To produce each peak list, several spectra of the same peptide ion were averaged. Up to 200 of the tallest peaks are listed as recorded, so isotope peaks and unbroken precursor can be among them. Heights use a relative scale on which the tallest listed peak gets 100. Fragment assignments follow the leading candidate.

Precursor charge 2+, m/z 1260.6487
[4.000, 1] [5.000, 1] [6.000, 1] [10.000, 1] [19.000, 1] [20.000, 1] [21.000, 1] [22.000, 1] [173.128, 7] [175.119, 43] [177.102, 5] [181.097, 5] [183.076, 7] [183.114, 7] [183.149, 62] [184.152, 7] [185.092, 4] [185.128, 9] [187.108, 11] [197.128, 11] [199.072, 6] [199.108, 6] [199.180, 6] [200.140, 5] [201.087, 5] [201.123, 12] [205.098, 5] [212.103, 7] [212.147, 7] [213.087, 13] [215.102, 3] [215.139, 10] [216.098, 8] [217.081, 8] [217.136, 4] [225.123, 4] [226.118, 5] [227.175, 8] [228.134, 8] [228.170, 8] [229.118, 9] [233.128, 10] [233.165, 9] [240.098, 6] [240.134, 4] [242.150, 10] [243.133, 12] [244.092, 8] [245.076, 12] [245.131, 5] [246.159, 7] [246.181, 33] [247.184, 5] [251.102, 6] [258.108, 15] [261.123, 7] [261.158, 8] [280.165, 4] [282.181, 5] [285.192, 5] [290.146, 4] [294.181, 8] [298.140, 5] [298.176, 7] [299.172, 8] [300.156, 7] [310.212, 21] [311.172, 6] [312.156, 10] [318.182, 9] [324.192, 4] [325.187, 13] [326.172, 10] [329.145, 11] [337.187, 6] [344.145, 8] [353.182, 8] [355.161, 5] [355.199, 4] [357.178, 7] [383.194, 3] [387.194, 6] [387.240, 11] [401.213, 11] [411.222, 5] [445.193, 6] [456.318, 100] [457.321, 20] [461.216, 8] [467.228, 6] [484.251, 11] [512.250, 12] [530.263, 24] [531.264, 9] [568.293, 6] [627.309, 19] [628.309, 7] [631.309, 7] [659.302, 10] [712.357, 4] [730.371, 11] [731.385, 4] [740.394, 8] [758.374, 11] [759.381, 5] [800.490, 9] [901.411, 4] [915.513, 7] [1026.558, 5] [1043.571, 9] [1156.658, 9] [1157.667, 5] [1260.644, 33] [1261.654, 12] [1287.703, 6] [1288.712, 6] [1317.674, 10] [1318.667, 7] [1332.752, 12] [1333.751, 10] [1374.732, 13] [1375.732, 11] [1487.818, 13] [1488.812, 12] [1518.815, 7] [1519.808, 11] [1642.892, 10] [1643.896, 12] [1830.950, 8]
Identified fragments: 456.318 [y4] | 246.181 [y2] | 1260.644 [p^2+] | 530.263 [PLGFD internal] | 310.212 [PIV internal] | 457.321 [y4 isotope] | 258.108 [b3-18] | 1487.818 [y14] | 1374.732 [y13] | 1488.812 [y14 isotope] | 1375.732 [y13 isotope] | 659.302 [PLGFDE internal] | 800.490 [y8] | 531.264 [PLGFD internal isotope] | 318.182 [LGF internal] | 1043.571 [y10] | 1156.658 [y11] | 344.145 [DEV internal] | 1830.950 [y17] | 228.170 [y2-18] | 915.513 [y9] | 357.178 [IQD internal] | 1287.703 [y12] | 1288.712 [y12 isotope] | 355.161 [b4-18] | 1157.667 [y11 isotope] | 1026.558 [y10-17] | 247.184 [y2 isotope] | 355.199 [SGIP internal]
Likeliest peptide: SSTPLGFDEVLSMIQDSSGIPIVK
ID confidence: fairly high, 90%
Molecular formula: C111H182N26O38S
Theoretical neutral mass: 2519.2829 Da
Matched intensity: 34%
Cleavages seen: 10 of 23
Order taken from the database: S1-F7, D8-V10, S17-I20, P21-I22, V23-K24

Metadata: The sample derives from Escherichia coli. Fragmentation type: HCD.